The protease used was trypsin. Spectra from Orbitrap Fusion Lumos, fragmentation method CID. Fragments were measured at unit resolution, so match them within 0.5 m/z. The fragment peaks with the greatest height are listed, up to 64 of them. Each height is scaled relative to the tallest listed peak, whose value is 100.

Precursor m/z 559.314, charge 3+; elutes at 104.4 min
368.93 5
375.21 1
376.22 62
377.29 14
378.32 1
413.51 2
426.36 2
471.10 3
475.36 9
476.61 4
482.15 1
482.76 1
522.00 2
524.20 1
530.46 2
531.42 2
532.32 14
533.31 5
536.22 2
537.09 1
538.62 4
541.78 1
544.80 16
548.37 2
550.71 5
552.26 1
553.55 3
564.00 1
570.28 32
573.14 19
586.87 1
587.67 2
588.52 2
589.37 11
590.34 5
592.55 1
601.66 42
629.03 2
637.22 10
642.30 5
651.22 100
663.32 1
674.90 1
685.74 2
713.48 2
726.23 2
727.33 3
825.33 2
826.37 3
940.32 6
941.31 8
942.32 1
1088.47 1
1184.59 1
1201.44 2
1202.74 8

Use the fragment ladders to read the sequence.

Precursor m/z = 559.314, charge = 3+, neutral mass = 1674.920 Da.

From the C-terminus, the y series, with water plus one proton (19.018) as its origin:
y1 376.22: +357.20 = K(+229.16)
y2 475.36: +99.14 = V
y3 532.32: +56.96 = G
y4 589.37: +57.05 = G
Delta (MH+ - last y): 1086.56 = an open gap

b ions, from the N-terminus, starting at a proton (1.007):
b ion 726.23: +725.22 = an open gap
b ion 825.33: +99.10 = V
b ion 940.32: +114.99 = D
b ion 1201.44: +261.12 = tentatively C(+57.02) + T, or F + N, or M(+15.99) + N, order unknown
Last b -> MH+ - H2O (whole peptide): 456.48 = tentatively K(+229.16) + V, order unknown

From b 940.32, y 589.37 and the neutral mass: 147.24 = F

Sequence with mass gaps: (725.22 Da)VDFGGVK[+229.1629].

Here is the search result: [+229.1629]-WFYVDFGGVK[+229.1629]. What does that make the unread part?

725.22 = [+229.1629]-WFY (calculated 725.374)
Peptide mass: 1674.918 Da (calculated).

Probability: 0.99
Marked peaks: 651.22 is b9++; 376.22 is y1; 601.66 is b8++; 573.14 is b7++; 377.29 is y1 isotope; 532.32 is y3; 589.37 is y4; 475.36 is y2; 940.32 is b5; 533.31 is y3 isotope; 590.34 is y4 isotope; 368.93 is y5++; 825.33 is b4; 1201.44 is b8; 426.36 is y6++; 726.23 is b3